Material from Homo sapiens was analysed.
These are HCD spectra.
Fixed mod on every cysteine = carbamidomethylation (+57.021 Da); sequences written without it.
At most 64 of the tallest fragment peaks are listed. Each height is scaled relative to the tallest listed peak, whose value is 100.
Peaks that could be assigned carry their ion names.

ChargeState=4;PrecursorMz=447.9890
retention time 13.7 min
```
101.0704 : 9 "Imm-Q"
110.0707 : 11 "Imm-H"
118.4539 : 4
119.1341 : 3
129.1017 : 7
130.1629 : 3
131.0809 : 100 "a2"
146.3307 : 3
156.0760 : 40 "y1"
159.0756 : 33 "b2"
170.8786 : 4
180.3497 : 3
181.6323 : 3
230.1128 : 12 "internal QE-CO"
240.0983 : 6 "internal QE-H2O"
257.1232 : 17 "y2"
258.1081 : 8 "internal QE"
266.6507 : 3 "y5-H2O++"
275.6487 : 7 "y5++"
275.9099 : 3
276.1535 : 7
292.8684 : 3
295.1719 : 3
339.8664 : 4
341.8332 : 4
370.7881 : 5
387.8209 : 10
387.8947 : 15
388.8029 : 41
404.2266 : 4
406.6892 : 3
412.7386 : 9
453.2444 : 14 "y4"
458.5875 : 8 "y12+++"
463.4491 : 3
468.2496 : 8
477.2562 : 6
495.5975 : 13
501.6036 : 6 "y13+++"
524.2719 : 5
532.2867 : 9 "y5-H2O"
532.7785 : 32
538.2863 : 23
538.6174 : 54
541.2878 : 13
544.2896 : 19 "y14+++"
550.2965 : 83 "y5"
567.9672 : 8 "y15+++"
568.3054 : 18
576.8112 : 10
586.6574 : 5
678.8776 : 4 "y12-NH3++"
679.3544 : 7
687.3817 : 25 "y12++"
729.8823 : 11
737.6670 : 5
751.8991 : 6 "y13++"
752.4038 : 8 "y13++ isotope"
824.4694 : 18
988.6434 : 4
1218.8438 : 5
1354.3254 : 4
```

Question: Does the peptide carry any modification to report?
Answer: Nope.

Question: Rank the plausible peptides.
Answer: SAQEPARKKQDPPVTH - firm

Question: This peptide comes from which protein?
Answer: DnaJ homolog subfamily B member 1 (DNAJB1, P25685), residues 151 to 166.

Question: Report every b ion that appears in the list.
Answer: b2.

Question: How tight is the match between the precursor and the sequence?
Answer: Taking 447.9892 as the calculated m/z, the error equals -0.5 ppm.